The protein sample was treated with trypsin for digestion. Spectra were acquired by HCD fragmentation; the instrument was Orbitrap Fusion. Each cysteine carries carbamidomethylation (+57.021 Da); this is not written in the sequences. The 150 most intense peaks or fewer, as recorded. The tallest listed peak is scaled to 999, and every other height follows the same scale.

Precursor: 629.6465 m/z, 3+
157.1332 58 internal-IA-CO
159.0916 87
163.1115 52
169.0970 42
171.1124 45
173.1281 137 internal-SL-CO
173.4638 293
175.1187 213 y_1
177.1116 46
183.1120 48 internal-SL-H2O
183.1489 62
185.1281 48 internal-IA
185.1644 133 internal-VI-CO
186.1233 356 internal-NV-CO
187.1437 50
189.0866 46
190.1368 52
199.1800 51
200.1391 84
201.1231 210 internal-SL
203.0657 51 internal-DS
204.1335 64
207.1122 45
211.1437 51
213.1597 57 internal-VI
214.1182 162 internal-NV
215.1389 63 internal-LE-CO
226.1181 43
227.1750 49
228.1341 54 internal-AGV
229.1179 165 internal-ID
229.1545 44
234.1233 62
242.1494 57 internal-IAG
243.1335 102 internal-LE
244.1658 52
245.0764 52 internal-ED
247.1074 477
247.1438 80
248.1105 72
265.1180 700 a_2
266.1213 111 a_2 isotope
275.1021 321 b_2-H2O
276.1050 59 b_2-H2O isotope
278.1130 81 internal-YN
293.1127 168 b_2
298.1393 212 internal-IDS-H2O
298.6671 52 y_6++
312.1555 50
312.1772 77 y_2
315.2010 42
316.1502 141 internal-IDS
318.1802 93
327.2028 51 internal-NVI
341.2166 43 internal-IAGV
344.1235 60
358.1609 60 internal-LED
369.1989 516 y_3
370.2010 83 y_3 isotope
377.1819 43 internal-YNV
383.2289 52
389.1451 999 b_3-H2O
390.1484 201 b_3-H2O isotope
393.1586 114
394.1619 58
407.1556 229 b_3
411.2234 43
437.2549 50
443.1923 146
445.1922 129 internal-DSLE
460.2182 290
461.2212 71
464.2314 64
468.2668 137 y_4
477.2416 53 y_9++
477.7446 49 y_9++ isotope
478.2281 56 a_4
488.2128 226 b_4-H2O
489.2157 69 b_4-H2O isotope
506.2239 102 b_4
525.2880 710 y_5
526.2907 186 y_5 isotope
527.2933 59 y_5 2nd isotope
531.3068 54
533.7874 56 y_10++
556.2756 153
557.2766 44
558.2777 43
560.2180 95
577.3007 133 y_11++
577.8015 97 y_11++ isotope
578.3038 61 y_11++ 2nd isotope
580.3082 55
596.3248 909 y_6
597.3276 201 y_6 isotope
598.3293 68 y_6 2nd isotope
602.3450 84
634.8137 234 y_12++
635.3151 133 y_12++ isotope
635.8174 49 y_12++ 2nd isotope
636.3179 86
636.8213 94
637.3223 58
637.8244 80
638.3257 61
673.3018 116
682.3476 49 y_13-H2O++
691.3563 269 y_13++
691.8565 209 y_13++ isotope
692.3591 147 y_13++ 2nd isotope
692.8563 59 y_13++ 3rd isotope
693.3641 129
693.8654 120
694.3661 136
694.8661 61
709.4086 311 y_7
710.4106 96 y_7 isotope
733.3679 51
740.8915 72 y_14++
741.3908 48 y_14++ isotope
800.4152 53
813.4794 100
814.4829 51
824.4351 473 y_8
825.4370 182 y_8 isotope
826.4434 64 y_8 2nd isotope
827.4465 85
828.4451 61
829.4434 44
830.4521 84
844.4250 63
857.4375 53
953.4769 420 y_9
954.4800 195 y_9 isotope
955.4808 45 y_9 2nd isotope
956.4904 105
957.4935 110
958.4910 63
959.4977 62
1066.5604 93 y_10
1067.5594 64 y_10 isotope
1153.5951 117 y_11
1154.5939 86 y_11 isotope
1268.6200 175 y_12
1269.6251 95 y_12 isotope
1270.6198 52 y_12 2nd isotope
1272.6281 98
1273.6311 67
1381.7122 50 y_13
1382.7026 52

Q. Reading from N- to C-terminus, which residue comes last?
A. It is arginine (R).

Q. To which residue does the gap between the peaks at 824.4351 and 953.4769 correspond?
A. Difference 129.0418, in line with glutamate (E) (residue mass 129.0426).

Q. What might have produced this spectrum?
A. {"EYNVIDSLEDIAGVGHR": "almost certain"}

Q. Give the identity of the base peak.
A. The ion b_3-H2O accounts for m/z 389.1451: the first 3 residues (EYN), charge 1+ after loss of water.